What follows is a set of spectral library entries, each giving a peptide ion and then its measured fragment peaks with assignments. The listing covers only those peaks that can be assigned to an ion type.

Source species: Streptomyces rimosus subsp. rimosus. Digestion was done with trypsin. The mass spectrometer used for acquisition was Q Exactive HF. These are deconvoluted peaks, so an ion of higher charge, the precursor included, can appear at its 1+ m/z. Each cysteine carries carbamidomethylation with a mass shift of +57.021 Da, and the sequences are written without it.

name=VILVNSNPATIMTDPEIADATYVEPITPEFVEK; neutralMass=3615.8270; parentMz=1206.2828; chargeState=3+
|| mass || rel_int || assignment ||
|| 276.155 || 4 || y2 ||
|| 312.192 || 8 || internal PIT ||
|| 326.244 || 12 || b3 ||
|| 340.187 || 10 || internal PEI ||
|| 342.128 || 4 || internal DPE ||
|| 374.172 || 7 || internal PEF ||
|| 375.223 || 4 || y3 ||
|| 411.225 || 4 || internal PEIA ||
|| 425.313 || 5 || b4 ||
|| 473.240 || 6 || internal PEFV ||
|| 522.292 || 8 || y4 ||
|| 526.252 || 15 || internal PEIAD ||
|| 602.281 || 7 || internal PEFVE ||
|| 685.356 || 5 || internal PITPEF ||
|| 722.423 || 3 || b7-H2O ||
|| 723.409 || 7 || b7-NH3 ||
|| 740.433 || 11 || b7 ||
|| 748.389 || 58 || y6 ||
|| 849.436 || 24 || y7 ||
|| 908.528 || 4 || b9 ||
|| 962.522 || 4 || y8 ||
|| 991.560 || 12 || b10-H2O ||
|| 1009.579 || 6 || b10 ||
|| 1059.575 || 100 || y9 ||
|| 1104.642 || 19 || b11-H2O ||
|| 1122.660 || 8 || b11 ||
|| 1170.603 || 15 || y10-H2O ||
|| 1188.619 || 46 || y10 ||
|| 1253.702 || 5 || b12 ||
|| 1287.686 || 46 || y11 ||
|| 1450.748 || 29 || y12 ||
|| 1469.768 || 8 || b14 ||
|| 1551.797 || 16 || y13 ||
|| 1622.835 || 5 || y14 ||
|| 1695.859 || 4 || b16 ||
|| 1737.860 || 8 || y15 ||
|| 1808.905 || 9 || y16 ||
Estimated confidence: near certain

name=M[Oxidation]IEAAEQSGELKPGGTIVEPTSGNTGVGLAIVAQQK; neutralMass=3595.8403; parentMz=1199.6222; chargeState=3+
|| mass || rel_int || assignment ||
|| 257.162 || 7 || y2-H2O ||
|| 261.127 || 30 || b2 ||
|| 275.171 || 12 || y2 ||
|| 313.150 || 7 || internal PGGT ||
|| 390.170 || 32 || b3 ||
|| 397.210 || 13 || b4-CH4SO ||
|| 461.208 || 15 || b4 ||
|| 474.269 || 33 || y4 ||
|| 532.248 || 12 || b5 ||
|| 573.342 || 34 || y5 ||
|| 661.289 || 12 || b6 ||
|| 686.426 || 13 || y6 ||
|| 757.462 || 15 || y7 ||
|| 789.349 || 11 || b7 ||
|| 927.566 || 49 || y9 ||
|| 1083.655 || 19 || y11 ||
|| 1184.700 || 11 || y12 ||
|| 1355.759 || 9 || y14 ||
|| 1623.876 || 6 || y17-NH3 ||
|| 1640.898 || 100 || y17 ||
|| 1769.939 || 6 || y18 ||
|| 1956.954 || 41 || b19 ||
Estimated confidence: near certain